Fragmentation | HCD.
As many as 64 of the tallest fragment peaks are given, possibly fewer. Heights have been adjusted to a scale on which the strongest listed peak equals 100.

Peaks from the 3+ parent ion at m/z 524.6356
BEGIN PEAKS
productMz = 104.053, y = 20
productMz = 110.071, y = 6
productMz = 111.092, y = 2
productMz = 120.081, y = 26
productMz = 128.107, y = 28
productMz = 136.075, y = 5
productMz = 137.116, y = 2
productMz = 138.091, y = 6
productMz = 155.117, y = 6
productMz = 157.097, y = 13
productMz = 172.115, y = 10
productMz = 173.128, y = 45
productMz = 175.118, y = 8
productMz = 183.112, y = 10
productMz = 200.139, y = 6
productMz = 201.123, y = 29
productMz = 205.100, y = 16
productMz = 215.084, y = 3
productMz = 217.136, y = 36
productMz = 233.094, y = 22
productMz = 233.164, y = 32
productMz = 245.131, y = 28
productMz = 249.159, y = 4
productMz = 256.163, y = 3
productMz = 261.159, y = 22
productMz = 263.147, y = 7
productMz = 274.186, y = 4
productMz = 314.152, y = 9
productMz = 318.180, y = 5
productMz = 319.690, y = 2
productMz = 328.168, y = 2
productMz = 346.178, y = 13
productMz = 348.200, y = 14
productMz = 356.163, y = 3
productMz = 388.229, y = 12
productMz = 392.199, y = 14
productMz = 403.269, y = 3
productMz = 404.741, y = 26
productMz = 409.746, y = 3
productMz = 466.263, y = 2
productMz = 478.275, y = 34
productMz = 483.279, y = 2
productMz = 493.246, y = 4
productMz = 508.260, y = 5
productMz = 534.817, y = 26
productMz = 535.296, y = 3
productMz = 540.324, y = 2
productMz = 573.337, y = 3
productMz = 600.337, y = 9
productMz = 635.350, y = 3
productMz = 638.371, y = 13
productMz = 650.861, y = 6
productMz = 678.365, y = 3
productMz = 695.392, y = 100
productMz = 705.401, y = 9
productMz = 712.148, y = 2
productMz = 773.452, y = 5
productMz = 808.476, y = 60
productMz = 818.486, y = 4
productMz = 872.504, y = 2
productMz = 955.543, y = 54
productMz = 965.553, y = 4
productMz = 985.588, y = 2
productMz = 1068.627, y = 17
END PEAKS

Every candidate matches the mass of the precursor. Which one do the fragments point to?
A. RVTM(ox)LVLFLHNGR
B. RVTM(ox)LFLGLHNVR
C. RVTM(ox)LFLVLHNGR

Choice B (RVTM(ox)LFLGLHNVR). A count of matched b and y ions gives 6 for A, 14 for B and 10 for C.

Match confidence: probable, 90%
Explained peaks: 104.053 imm M; 110.071 imm H; 120.081 b2-NH3++; 173.128 int(VT-CO); 175.118 y1; 183.112 int(VT-H2O); 201.123 int(VT); 233.164 int(LF-CO); 261.159 int(LF); 263.147 y4++; 274.186 y2; 318.180 int(FLG); 319.690 y5++; 348.200 y6++; 388.229 y3; 404.741 y7++; 478.275 y8++; 508.260 y4-NH3; 534.817 y9++; 638.371 y5; 678.365 y6-NH3; 695.392 y6; 808.476 y7; 955.543 y8; 1068.627 y9